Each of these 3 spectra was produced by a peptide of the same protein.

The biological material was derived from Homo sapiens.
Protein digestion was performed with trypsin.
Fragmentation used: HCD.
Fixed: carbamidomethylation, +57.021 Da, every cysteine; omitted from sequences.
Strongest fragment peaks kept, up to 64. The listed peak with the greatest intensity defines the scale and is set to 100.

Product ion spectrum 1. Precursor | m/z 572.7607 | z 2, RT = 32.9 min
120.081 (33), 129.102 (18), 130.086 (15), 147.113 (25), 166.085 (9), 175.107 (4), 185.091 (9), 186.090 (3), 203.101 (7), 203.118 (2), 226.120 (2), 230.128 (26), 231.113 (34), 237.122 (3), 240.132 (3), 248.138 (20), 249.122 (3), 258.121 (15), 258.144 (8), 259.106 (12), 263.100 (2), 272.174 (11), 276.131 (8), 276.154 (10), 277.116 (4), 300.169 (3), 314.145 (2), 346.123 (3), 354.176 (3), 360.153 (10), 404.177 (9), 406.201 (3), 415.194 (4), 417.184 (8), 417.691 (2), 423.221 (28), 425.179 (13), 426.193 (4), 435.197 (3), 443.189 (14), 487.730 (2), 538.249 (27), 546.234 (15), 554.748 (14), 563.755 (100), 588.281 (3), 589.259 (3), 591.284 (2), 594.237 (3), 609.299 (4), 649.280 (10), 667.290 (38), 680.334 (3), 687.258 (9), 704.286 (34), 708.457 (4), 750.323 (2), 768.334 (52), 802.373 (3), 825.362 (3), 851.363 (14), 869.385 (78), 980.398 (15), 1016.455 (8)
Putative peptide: QFTTEDFEK
Probability correct: 0.99
Other candidates: none found
Ion assignments: y1 147.113, y2 276.154, y3 423.221, y4 538.249, y5 667.290, y6 768.334, y7 869.385, y7^2 435.197, y8 1016.455, b2 276.131, y1-H2O 129.102, y1-NH3 130.086, y2-H2O 258.144, y3-NH3 406.201, y5-H2O 649.280, y6-H2O 750.323, y7-H2O^2 426.193, b2-H2O 258.121, b2-NH3 259.106, b3-NH3 360.153, b5-H2O 589.259, b6-H2O 704.286, b7-H2O 851.363, b8-H2O 980.398, a2 248.138, precursor-H2O^2 563.755, int TT-CO 175.107, int TT-H2O 185.091, int TT 203.101, int FT-H2O 231.113, int FT 249.122, int DF 263.100, int FE 277.116, int TED 346.123, immonium F 120.081

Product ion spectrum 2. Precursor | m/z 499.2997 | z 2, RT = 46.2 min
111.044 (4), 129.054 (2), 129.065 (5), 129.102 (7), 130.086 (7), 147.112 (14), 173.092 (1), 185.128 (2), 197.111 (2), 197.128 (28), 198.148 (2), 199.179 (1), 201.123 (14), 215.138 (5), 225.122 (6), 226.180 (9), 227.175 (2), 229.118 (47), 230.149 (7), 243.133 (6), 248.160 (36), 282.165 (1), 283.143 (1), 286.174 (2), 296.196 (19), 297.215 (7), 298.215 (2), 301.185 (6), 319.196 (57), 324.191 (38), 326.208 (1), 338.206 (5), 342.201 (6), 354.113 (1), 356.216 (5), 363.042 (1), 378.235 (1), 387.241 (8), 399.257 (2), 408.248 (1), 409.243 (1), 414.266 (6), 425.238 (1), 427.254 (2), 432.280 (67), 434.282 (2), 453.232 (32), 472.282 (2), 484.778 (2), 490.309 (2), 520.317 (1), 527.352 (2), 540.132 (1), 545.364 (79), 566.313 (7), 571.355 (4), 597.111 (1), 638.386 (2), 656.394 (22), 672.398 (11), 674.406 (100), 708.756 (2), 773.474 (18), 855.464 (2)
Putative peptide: (pyro)-QIVEIIATK
Probability correct: 0.99
Other candidates: none found
Ion assignments: y1 147.112, y2 248.160, y3 319.196, y4 432.280, y5 545.364, y6 674.406, y7 773.474, y7^2 387.241, b2 225.122, b3 324.191, b4 453.232, b5 566.313, y1-H2O 129.102, y1-NH3 130.086, y2-H2O 230.149, y3-H2O 301.185, y4-H2O 414.266, y5-H2O 527.352, y6-H2O 656.394, y7-H2O^2 378.235, a2 197.128, a3 296.196, a4 425.238, int AT 173.092, int IA 185.128, int II-CO 199.179, int VE-CO 201.123, int EI-CO 215.138, int II 227.175, int VE 229.118, int EI 243.133, int IAT 286.174, int EII-H2O 338.206, int IVE 342.201, int EII 356.216, int IIAT 399.257, int EIIA 427.254

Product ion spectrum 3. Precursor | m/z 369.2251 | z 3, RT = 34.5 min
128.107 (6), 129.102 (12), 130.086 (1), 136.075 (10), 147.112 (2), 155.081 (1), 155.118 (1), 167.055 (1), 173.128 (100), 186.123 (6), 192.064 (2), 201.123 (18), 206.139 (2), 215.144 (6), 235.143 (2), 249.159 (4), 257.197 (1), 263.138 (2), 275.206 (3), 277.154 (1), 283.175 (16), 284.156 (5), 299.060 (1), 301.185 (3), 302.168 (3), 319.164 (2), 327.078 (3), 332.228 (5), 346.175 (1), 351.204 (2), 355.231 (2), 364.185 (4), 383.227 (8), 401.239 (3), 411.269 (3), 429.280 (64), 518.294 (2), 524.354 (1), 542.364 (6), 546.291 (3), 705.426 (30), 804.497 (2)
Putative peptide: SITVYIPGKK
Probability correct: 0.99
Other candidates: none found
Ion assignments: y1 147.112, y2 275.206, y3 332.228, y4 429.280, y4^2 215.144, y5 542.364, y6 705.426, y7 804.497, b2 201.123, b3 302.168, b4 401.239, y1-H2O 129.102, y1-NH3 130.086, y2-H2O 257.197, y4-H2O 411.269, b3-H2O 284.156, b4-H2O 383.227, b5-H2O 546.291, a2 173.128, int PG 155.081, int GK 186.123, int VY-CO 235.143, int YI-CO 249.159, int VY 263.138, int YI 277.154, int PGK 283.175, int TVY-H2O 346.175, int TVY 364.185, immonium Y 136.075

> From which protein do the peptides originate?
Minichromosome maintenance domain-containing protein 2 (MCMDC2, Q4G0Z9).

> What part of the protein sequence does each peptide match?
QIVEIIATK (204-212), SITVYIPGKK (432-441), QFTTEDFEK (534-542).

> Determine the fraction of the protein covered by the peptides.
4% of the sequence (28 out of 681 residues).